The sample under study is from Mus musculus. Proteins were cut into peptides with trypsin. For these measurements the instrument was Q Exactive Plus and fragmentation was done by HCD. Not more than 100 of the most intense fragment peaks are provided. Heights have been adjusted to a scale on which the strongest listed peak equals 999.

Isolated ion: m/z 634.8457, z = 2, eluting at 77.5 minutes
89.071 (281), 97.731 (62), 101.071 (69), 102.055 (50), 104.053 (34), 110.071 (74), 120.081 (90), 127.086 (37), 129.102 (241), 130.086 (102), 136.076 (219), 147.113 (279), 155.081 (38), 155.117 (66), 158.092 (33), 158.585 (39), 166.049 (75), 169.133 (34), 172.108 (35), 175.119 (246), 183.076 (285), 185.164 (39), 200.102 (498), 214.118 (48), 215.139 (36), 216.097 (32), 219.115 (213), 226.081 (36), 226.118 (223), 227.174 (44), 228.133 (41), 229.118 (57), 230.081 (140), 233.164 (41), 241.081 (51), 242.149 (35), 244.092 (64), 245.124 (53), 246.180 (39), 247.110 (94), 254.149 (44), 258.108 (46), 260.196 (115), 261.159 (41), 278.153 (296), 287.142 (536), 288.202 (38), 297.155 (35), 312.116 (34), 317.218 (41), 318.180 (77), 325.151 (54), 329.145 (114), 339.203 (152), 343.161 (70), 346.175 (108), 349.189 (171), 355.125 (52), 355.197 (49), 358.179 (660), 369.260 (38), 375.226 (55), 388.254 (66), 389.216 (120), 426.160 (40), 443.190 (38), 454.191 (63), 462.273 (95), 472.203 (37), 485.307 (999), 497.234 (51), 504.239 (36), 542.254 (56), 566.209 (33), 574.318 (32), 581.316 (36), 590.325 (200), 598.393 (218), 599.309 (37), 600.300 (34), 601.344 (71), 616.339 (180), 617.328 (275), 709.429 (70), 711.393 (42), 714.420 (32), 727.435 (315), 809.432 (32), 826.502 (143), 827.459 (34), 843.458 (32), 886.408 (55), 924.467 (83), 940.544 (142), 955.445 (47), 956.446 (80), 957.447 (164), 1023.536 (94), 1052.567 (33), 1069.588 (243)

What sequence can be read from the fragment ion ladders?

With a charge of 2+, the precursor at m/z 634.8457 amounts to 1267.677 Da as a neutral molecule.

Beginning at water plus a proton (19.018), read the y ions from the C-terminus:
y1 147.113: +128.095 = K
y2 260.196: +113.083 = L/I
y3 388.254: +128.058 = Q
y4 485.307: +97.053 = P
y5 598.393: +113.086 = L/I
y6 727.435: +129.042 = E
y7 826.502: +99.067 = V
y8 940.544: +114.042 = N
y9 1069.588: +129.044 = E
MH+ minus the last y ion: 199.10 = a gap that may be A + Q (this step gives no order)

b ions, from the N-terminus, starting at a proton (1.007):
b2 200.102: +199.095 = a gap that may be A + Q (this step gives no order)
b3 329.145: +129.043 = E
b4 443.190: +114.045 = N
b5 542.254: +99.064 = V

Partial sequence: <199.095>ENVELPQLK. Any L could be I.

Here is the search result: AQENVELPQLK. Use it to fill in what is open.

199.095 = AQ (calculated 199.096)
Whole peptide: calculated 1267.677 Da, measured 1267.677.

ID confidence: 0.99
Fragment assignments: 101.07: immonium Q, 102.06: immonium E, 129.10: y1-18, 130.09: y1-17, 147.11: y1, 172.11: a2, 183.08: b2-17, 200.10: b2, 260.20: y2, 312.12: b3-17, 325.15: internal ENV-18, 329.15: b3, 339.20: internal LPQ, 343.16: internal ENV, 388.25: y3, 426.16: b4-17, 443.19: b4, 472.20: internal ENVE, 485.31: y4, 542.25: b5, 590.33: y10-18^2+, 598.39: y5, 709.43: y6-18, 727.44: y6, 826.50: y7, 940.54: y8, 1052.57: y9-17, 1069.59: y9